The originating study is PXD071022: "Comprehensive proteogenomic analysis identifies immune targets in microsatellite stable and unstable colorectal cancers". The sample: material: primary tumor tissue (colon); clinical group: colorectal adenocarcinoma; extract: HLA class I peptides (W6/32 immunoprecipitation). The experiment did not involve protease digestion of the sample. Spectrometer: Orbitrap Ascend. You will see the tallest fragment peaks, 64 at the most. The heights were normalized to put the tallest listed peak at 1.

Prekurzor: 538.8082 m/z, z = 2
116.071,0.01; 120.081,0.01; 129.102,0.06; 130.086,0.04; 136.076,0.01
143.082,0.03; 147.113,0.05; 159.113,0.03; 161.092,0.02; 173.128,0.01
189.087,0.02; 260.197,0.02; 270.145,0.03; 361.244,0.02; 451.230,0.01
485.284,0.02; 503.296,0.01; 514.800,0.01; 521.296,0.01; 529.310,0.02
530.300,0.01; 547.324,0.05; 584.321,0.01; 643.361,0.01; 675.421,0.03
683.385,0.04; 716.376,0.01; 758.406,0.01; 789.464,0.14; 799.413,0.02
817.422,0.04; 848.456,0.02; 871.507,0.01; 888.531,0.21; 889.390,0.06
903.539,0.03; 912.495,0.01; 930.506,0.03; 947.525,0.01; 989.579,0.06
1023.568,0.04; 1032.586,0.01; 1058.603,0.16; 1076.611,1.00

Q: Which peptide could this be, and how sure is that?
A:
  STVNKWTLK (secure, 99%)

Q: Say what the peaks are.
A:
y1 147.113
y2 260.197
y3 361.244
y4 547.324
y5 675.421
y6 789.464
y7 888.531
y8 989.579
b2 189.087
b6 716.376
b7 817.422
b8 930.506
y1-H2O 129.102
y1-NH3 130.086
y4-H2O 529.310
y7-NH3 871.507
b3-H2O 270.145
b7-H2O 799.413
b8-H2O 912.495
a2 161.092
p 1076.611

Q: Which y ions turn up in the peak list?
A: y1, y2, y3, y4, y5, y6, y7 and y8.